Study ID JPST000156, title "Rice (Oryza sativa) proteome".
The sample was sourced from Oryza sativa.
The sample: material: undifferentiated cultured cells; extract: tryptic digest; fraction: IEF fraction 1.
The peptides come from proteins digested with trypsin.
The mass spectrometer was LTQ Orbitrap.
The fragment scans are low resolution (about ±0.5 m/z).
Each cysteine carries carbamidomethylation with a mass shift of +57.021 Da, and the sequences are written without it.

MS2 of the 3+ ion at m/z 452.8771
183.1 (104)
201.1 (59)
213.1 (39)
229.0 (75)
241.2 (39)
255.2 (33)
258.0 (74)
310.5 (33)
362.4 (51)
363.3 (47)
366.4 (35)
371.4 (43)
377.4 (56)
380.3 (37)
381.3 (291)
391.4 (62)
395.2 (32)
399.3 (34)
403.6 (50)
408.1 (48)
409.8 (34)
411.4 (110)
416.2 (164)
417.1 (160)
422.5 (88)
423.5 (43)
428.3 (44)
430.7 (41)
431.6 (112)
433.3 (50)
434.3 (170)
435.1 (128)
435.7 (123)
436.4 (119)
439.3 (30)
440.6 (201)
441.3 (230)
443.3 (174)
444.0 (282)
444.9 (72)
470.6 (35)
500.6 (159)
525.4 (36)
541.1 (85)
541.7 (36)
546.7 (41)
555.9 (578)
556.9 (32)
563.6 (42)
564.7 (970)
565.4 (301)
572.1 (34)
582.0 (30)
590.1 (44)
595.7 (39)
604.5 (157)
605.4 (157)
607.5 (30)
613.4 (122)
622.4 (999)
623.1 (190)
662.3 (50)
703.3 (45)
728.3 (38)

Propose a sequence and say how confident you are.
LDEESEELHQK
Est. probability: 99%

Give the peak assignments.
201.1 (a(2)) | 229.0 (b(2)) | 435.7 (y(7)^2) | 500.6 (y(8)^2) | 525.4 (y(4)) | 555.9 (y(9)-18^2) | 564.7 (y(9)^2) | 613.4 (y(10)-18^2) | 622.4 (y(10)^2) | 703.3 (b(6))

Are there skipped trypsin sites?
It has none.